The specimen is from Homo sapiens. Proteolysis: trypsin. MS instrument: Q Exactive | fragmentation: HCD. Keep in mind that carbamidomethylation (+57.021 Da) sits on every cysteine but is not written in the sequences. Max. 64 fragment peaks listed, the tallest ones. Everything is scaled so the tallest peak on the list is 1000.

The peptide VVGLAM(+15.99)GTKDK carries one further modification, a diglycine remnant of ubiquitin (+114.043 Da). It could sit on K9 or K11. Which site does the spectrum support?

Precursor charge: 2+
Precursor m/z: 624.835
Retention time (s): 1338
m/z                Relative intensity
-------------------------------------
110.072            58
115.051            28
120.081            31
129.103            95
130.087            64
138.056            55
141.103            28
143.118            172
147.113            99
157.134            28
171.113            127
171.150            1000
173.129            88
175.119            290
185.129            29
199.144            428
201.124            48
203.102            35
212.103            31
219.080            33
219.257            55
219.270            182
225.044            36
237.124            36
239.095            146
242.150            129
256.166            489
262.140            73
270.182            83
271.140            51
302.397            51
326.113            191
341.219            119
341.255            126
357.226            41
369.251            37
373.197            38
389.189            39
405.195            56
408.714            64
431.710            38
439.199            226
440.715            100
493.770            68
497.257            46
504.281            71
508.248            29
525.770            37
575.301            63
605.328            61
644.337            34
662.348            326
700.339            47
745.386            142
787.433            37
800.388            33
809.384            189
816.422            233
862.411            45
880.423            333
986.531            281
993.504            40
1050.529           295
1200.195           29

On the basis of y1 at 147.113 and y2 at 262.140, the site that fits is K9, not K11. The residue carrying it is K9: VVGLAM(+15.99)GTK(+114.04)DK.

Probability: 99%
Matched peaks: a2 (171.150) | b3 (256.166) | b2 (199.144) | y7 (880.423) | y5 (662.348) | y9 (1050.529) | y9-CH4SO (986.531) | y7-CH4SO (816.422) | y6 (809.384) | internal GL-CO (143.118) | b8 (745.386) | internal GLA (242.150) | internal GL (171.113) | a4 (341.255) | internal VGLA (341.219) | y7(2+) (440.715) | y1 (147.113) | y1-H2O (129.103) | internal VGL (270.182) | y2 (262.140) | y3 (504.281) | y9-CH4SO(2+) (493.770) | y1-NH3 (130.087) | y7-CH4SO(2+) (408.714) | y10(2+) (575.301) | y4 (605.328) | y6(2+) (405.195) | y8(2+) (497.257) | y7-H2O (862.411) | y8 (993.504) | internal GLAM(+15.99) (389.189) | y7-H2O(2+) (431.710) | y6-CH4SO(2+) (373.197) | b4 (369.251) | y9(2+) (525.770) | internal AM(+15.99) (219.080) | internal LA (185.129) | internal LA-CO (157.134)